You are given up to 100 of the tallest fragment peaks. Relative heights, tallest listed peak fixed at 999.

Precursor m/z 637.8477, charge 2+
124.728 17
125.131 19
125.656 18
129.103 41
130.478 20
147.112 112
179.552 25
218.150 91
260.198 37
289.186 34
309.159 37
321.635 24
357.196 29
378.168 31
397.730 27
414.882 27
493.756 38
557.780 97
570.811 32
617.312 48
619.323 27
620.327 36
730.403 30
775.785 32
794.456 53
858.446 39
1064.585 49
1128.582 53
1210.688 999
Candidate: RAELM[+15.9949]LQQAAK, 0.99
Precursor mass error: -0.3 ppm
Bonds covered: 5 of 10
Order not fixed by the main ion series: R1-M5, L6-Q7
Interpreted peaks:
129.103,y1-H2O
147.112,y1
218.150,y2
289.186,y3
309.159,b5 2+
493.756,b8 2+
617.312,b5
794.456,b7-CH4SO
858.446,b7
1064.585,b10-CH4SO
1128.582,b10

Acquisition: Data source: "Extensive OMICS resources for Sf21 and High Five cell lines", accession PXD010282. The study covers Spodoptera frugiperda and Trichoplusia ni. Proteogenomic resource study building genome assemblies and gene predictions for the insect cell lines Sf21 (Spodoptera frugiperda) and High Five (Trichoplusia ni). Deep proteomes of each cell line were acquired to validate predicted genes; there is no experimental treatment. Recorded for this sample: strain: High Five; material: cells; extract: tryptic peptides, high pH reversed-phase prefractionated; method: MaxQuant Andromeda peak list, HCD FTMS. Enzymatic digestion was performed using trypsin. Processing: isotope clusters collapsed and converted to charge 1; other peaks left as measured.